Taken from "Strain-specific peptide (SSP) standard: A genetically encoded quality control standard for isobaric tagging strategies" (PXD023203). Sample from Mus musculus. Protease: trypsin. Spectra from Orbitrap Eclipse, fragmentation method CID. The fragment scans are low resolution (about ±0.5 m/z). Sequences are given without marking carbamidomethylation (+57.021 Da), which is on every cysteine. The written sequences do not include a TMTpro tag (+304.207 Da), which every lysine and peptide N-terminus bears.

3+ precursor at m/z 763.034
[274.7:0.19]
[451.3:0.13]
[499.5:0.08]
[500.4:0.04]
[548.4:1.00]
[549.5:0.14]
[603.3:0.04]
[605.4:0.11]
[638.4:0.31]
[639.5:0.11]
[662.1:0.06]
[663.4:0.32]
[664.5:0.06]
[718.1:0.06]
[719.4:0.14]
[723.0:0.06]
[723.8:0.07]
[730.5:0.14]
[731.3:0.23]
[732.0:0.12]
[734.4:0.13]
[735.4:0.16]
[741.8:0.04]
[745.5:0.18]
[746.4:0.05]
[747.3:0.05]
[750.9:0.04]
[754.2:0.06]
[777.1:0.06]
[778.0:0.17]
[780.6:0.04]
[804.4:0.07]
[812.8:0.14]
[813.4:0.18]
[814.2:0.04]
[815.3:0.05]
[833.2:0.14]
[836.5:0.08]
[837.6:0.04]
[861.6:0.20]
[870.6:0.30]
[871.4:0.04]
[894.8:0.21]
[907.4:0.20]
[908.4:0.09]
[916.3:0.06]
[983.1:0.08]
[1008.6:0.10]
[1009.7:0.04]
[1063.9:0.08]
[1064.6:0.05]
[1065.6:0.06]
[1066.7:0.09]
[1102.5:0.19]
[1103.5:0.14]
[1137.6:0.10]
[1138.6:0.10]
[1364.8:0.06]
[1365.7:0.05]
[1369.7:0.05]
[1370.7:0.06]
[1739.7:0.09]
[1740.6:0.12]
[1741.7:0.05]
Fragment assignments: 451.3: y1 +K; 548.4: y2 +P; 274.7: y2(2+); 663.4: y3 +D; 734.4: y4 +A; 777.1: y12(2+); 638.4: b3 +DSM; 735.4: b4 +P; 836.5: b5 +T; 907.4: b6 +A; 1008.6: b7 +T; 1137.6: b8 +E; 812.8: b13(2+); 1739.7: b14 +D; 870.6: b14(2+); 861.6: b14-H2O(2+); 549.5: y2+i; 639.5: b3+i; 664.5: y3+i; 837.6: b5+i; 908.4: b6+i; 1009.7: b7+i; 1740.6: b14+i
Best match: DSMPTATEGDDEADPK - high, 99%
PTMs: only the fixed ones; Explained intensity: 53%; Species: Mus musculus; Neutral mass: 2286.080 Da